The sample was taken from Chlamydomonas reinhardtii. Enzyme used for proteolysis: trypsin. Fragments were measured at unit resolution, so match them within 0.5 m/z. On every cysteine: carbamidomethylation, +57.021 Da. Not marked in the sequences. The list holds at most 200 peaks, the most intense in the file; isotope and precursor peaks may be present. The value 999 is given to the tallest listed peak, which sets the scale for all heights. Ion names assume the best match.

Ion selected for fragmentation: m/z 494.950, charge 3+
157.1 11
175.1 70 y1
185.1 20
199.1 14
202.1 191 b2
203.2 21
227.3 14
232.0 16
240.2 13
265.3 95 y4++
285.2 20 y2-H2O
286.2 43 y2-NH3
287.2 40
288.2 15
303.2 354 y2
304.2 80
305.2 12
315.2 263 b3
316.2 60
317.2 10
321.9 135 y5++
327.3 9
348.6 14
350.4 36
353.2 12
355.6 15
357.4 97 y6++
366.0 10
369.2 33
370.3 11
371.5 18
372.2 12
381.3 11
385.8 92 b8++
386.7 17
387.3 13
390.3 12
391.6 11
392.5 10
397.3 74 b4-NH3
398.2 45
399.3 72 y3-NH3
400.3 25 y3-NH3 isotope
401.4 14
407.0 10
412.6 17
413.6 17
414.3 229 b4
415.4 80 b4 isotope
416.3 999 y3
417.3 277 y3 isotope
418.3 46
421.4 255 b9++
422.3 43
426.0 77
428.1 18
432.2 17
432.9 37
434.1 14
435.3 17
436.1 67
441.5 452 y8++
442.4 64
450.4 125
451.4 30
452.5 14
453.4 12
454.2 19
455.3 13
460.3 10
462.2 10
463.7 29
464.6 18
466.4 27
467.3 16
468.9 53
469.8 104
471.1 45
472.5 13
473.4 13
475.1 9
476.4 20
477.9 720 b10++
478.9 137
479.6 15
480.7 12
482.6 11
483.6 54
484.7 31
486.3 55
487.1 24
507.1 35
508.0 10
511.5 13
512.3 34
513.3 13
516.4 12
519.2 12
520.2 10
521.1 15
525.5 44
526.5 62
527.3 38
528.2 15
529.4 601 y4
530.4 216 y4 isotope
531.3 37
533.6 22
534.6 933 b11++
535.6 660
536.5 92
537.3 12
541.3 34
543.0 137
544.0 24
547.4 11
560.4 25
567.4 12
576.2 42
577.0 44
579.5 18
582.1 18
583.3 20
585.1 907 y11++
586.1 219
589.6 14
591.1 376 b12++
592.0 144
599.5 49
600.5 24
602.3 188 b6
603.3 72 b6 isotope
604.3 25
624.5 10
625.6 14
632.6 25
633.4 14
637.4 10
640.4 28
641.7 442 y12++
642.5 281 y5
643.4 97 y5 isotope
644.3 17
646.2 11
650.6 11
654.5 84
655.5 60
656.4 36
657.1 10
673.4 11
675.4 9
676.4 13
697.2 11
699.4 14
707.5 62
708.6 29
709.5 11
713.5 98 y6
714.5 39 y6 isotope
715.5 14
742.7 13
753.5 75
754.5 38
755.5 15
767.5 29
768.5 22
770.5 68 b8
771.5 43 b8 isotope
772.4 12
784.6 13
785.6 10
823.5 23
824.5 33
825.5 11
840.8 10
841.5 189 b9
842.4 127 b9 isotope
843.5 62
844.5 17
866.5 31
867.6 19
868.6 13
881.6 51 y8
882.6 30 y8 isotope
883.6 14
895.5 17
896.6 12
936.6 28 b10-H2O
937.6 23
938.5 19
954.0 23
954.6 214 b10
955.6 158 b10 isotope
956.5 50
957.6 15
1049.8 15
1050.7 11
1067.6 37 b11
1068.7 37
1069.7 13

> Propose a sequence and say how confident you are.
SNIVGMPAALLLQR
Confidence: 99%

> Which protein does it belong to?
Uncharacterized protein (CHLRE_03g182450v5, A8JH65), residues 212 to 225.

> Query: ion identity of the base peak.
Identity of m/z 416.3: y3 - the last 3 residues (LQR), charge 1+.